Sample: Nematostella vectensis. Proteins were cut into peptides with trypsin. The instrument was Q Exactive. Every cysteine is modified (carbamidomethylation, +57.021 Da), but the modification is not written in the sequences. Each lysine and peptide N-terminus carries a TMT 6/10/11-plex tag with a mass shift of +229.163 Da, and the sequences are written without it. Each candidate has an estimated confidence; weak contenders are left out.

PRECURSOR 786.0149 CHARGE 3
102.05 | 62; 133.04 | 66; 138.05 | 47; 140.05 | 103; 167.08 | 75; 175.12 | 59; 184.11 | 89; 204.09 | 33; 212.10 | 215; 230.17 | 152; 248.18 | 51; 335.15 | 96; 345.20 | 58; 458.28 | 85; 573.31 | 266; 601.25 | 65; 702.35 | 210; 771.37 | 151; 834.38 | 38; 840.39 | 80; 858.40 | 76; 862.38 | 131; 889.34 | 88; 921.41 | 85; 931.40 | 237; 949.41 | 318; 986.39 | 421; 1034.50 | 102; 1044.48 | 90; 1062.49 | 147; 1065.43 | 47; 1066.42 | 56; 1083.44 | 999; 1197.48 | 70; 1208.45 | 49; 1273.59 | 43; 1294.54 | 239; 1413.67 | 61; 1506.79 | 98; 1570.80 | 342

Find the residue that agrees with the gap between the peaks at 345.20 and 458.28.
Here the gap is 113.08, a match for leucine or isoleucine (L/I) with its residue mass of 113.08.

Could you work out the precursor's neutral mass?
It is 2355.023 Da, since (m/z − 1.00728) × 3 gives that value.

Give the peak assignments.
102.05 = immonium E | 133.04 = immonium C(cam) | 175.12 = y1 | 184.11 = internal PN-CO | 212.10 = internal PN | 230.17 = tag ion | 335.15 = y2 | 345.20 = b1 | 458.28 = b2 | 573.31 = b3 | 601.25 = y4 | 702.35 = b4 | 834.38 = a5 | 862.38 = b5 | 889.34 = y6 | 921.41 = a6 | 931.40 = b6-H2O | 949.41 = b6 | 986.39 = y7 | 1034.50 = a7 | 1044.48 = b7-H2O | 1062.49 = b7 | 1065.43 = y8-H2O | 1066.42 = y8-NH3 | 1083.44 = y8 | 1197.48 = y9 | 1273.59 = b9 | 1294.54 = y10

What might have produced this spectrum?
DIDECSLPNPPCQHECR
Confidence: 99%

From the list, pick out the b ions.
b1, b2, b3, b4, b5, b6, b7 and b9.

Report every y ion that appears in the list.
y1, y2, y4, y6, y7, y8, y9 and y10.